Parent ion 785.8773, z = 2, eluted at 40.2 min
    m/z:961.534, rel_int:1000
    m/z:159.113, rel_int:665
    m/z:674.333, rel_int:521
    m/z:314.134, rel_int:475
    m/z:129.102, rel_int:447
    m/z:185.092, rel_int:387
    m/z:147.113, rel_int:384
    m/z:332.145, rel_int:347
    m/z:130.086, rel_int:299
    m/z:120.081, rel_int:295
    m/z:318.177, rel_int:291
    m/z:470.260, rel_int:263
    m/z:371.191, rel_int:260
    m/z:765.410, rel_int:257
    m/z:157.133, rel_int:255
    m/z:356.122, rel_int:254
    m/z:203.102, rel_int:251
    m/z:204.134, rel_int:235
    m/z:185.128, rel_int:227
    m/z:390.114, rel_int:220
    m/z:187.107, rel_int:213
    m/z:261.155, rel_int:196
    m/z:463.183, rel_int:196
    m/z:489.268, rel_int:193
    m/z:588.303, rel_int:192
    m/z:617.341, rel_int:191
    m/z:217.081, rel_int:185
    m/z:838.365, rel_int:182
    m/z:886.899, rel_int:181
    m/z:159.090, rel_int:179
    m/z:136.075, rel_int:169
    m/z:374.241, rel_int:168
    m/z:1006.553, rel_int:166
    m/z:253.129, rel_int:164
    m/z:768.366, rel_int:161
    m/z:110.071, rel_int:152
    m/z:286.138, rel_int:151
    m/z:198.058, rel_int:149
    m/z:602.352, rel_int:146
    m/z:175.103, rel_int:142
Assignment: TTEMM[Oxidation]PVYLDLNK - 0.95
Elemental formula: C68H111N15O23S2; Calculated monoisotopic mass: 1569.7419 Da; Intensity explained: 47%; Backbone bonds with an ion: 10 of 12; Protein match: E3 ISG15--protein ligase HERC5 (HERC5, Q9UII4); Measured neutral mass: 1569.740 Da
Interpreted peaks:
    m/z:961.534, rel_int:1000, ion:y(8)
    m/z:159.113, rel_int:665, ion:?
    m/z:674.333, rel_int:521, ion:?
    m/z:314.134, rel_int:475, ion:b(3)-H2O
    m/z:129.102, rel_int:447, ion:y(1)-H2O
    m/z:185.092, rel_int:387, ion:b(2)-H2O
    m/z:147.113, rel_int:384, ion:y(1)
    m/z:332.145, rel_int:347, ion:b(3)
    m/z:130.086, rel_int:299, ion:y(1)-NH3
    m/z:120.081, rel_int:295, ion:?
    m/z:318.177, rel_int:291, ion:?
    m/z:470.260, rel_int:263, ion:?
    m/z:371.191, rel_int:260, ion:?
    m/z:765.410, rel_int:257, ion:y(6)
    m/z:157.133, rel_int:255, ion:?
    m/z:356.122, rel_int:254, ion:?
    m/z:203.102, rel_int:251, ion:b(2)
    m/z:204.134, rel_int:235, ion:?
    m/z:185.128, rel_int:227, ion:?
    m/z:390.114, rel_int:220, ion:?
    m/z:187.107, rel_int:213, ion:?
    m/z:261.155, rel_int:196, ion:y(2)
    m/z:463.183, rel_int:196, ion:b(4)
    m/z:489.268, rel_int:193, ion:y(4)
    m/z:588.303, rel_int:192, ion:int. PVYLD
    m/z:617.341, rel_int:191, ion:?
    m/z:217.081, rel_int:185, ion:?
    m/z:838.365, rel_int:182, ion:?
    m/z:886.899, rel_int:181, ion:?
    m/z:159.090, rel_int:179, ion:?
    m/z:136.075, rel_int:169, ion:Y immonium
    m/z:374.241, rel_int:168, ion:y(3)
    m/z:1006.553, rel_int:166, ion:?
    m/z:253.129, rel_int:164, ion:?
    m/z:768.366, rel_int:161, ion:?
    m/z:110.071, rel_int:152, ion:?
    m/z:286.138, rel_int:151, ion:?
    m/z:198.058, rel_int:149, ion:?
    m/z:602.352, rel_int:146, ion:y(5)
    m/z:175.103, rel_int:142, ion:?

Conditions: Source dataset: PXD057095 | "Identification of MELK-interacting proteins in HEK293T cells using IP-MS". The sample material stems from Homo sapiens. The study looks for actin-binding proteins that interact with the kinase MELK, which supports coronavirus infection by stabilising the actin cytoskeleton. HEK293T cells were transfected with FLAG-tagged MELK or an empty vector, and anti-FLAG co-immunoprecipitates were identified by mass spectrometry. enzyme=trypsin. Spectra were acquired by HCD fragmentation; the instrument was Q Exactive HF.